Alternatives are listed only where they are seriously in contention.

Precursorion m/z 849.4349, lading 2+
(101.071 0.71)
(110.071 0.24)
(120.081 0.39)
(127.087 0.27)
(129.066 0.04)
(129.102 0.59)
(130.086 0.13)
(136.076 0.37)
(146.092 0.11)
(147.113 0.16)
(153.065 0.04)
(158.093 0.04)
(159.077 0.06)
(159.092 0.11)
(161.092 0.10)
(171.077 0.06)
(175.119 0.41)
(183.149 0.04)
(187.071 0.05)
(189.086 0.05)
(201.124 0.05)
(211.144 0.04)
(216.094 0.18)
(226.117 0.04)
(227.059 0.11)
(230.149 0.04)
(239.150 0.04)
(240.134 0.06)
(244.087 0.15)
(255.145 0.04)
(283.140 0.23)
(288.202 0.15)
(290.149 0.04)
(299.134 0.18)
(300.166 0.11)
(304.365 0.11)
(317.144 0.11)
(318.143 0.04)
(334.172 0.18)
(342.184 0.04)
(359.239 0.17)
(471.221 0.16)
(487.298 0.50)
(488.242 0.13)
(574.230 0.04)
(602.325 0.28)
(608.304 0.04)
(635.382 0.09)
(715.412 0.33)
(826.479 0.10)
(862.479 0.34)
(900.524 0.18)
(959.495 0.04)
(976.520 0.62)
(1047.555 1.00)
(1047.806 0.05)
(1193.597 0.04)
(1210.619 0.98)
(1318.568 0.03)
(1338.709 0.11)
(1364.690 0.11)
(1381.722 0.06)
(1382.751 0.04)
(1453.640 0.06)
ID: TSQK(carb)YANFLDQALR
Confidence in the match: fairly high
Formula: C74H116N22O24
Monoisotopic mass: 1696.8533 Da
Precursor error: +1.2 ppm
Residues whose order the peaks leave open: T1-S2
Matched peaks: 101.07 -> Imm-Q, 120.08 -> Imm-F, 136.08 -> Imm-Y, 158.09 -> y1-NH3, 161.09 -> a2, 171.08 -> b2-H2O, 175.12 -> y1, 189.09 -> b2, 288.20 -> y2, 299.13 -> b3-H2O, 300.17 -> int(QK(carb)), 317.14 -> b3, 359.24 -> y3, 471.22 -> b4-NH3, 487.30 -> y4, 488.24 -> b4, 602.33 -> y5, 715.41 -> y6, 862.48 -> y7, 959.50 -> y8-NH3, 976.52 -> y8, 1047.56 -> y9, 1193.60 -> y10-NH3, 1210.62 -> y10, 1364.69 -> y11-NH3, 1381.72 -> y11

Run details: The material is from Prorocentrum donghaiense. Experimental condition: material: cells (field phytoplankton); setting: coastal sea, dinoflagellate bloom area; extract: tryptic peptides, high-pH reversed-phase fraction. The peptides result from digestion with trypsin. MS instrument: Q Exactive HF | fragmentation: HCD.